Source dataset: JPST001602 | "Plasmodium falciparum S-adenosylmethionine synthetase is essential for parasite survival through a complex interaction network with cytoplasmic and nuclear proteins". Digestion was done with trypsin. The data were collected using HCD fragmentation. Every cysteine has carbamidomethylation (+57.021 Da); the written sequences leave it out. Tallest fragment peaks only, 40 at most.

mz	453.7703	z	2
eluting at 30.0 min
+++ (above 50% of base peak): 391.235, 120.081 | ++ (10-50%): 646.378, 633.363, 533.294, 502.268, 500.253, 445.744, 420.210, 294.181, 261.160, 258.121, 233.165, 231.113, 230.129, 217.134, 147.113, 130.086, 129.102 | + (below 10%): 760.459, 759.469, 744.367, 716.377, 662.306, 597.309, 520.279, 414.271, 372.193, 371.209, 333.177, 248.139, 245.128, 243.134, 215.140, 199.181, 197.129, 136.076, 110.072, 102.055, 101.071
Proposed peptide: FLLISGEK
Confidence: 0.99
Other contenders: none
Molecular formula: C43H71N9O12 | Calculated monoisotopic mass: 905.5222 Da | Precursor error: +4.2 ppm | Share of listed intensity explained: 51% | Backbone bonds with an ion: 6 of 7 | Measured neutral mass: 905.526 Da
Peaks accounted for:
  147.11 y1
  333.18 y3
  420.21 y4
  533.29 y5
  646.38 y6
  759.47 y7
  261.16 b2
  129.10 y1-H2O
  130.09 y1-NH3
  233.17 a2
  102.06 imm(E)
  120.08 imm(F)